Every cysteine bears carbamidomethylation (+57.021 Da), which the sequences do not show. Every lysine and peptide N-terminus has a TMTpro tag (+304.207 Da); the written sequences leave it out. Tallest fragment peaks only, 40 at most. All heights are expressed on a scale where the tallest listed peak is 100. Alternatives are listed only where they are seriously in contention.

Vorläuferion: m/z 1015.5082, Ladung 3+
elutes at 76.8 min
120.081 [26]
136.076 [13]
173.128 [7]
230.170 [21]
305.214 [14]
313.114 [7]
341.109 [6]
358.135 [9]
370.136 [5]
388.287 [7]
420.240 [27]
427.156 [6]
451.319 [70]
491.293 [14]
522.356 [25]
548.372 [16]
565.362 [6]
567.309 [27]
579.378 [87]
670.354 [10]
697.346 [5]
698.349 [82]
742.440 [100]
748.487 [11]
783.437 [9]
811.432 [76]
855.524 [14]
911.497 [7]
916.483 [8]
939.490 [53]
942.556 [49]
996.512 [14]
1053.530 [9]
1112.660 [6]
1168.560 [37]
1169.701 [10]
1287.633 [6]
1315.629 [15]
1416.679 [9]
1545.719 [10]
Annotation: 120.081 F immonium | 136.076 Y immonium | 305.214 intact tag | 358.135 int. QGGD | 420.240 b_1 | 451.319 y_1 | 522.356 y_2 | 567.309 b_2 | 579.378 y_3 | 670.354 a_3 | 698.349 b_3 | 742.440 y_4 | 783.437 a_4 | 811.432 b_4 | 855.524 y_5 | 911.497 a_5 | 939.490 b_5 | 942.556 y_6 | 996.512 b_6 | 1053.530 b_7 | 1112.660 y_8 | 1168.560 b_8 | 1287.633 a_9 | 1315.629 b_9 | 1416.679 b_10 | 1545.719 b_11
Proposed peptide: DFMIQGGDFTEGN(+0.98)GTGGISIYGAK
Assignment confidence: probable, 85%
Modified residues: deamidation on N13; Theoretical neutral mass: 3043.5094 Da; Precursor mass error: -2.2 ppm; Backbone bonds with an ion: 18 of 23; Neutral mass: 3043.503 Da; Stretches of unproven order: G12-G16, G17-I18

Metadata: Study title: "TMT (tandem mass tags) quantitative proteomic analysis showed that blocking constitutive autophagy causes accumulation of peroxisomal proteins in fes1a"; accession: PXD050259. Sample species: Arabidopsis thaliana. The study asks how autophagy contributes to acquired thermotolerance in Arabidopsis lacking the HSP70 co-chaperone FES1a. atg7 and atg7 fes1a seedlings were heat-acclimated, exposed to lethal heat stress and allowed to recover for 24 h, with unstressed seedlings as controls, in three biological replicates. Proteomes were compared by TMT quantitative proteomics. Recorded for this sample: material: seedlings; medium: MS solid medium. Proteins were cut into peptides with trypsin. MS/MS on Q Exactive HF, fragmentation by HCD.